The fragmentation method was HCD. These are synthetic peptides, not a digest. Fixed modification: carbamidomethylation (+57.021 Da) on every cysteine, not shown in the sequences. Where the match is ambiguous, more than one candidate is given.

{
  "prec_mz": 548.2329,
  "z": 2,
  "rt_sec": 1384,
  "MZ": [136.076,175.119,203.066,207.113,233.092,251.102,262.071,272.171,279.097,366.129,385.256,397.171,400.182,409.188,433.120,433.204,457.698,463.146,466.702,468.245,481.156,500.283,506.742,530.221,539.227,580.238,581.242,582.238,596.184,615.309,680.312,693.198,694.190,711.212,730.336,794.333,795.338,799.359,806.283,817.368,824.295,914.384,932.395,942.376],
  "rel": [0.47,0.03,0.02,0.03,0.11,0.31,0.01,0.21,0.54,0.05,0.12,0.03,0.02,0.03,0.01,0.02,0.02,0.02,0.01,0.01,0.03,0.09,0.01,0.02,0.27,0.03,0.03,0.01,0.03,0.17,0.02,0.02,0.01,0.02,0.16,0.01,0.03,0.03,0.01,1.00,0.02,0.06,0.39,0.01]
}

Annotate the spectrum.
175.119 (y1), 272.171 (y2), 385.256 (y3), 500.283 (y4), 615.309 (y5), 730.336 (y6), 817.368 (y7), 409.188 (y7++), 932.395 (y8), 466.702 (y8++), 279.097 (b2), 366.129 (b3), 481.156 (b4), 596.184 (b5), 711.212 (b6), 824.295 (b7), 799.359 (y7-H2O), 400.182 (y7-H2O++), 914.384 (y8-H2O), 457.698 (y8-H2O++), 463.146 (b4-H2O), 693.198 (b6-H2O), 806.283 (b7-H2O), 251.102 (a2), 539.227 (parent-H2O++), 203.066 (internal-DS), 433.120 (internal-DSDD), 136.076 (Y immonium)

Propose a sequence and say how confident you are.
#1 YDSDDDLPR	0.99

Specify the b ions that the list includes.
b2, b3, b4, b5, b6 and b7.

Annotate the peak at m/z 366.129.
m/z 366.129 is identified as b3, representing the first 3 residues (YDS), charge 1+.

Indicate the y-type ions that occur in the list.
y1, y2, y3, y4, y5, y6, y7 and y8.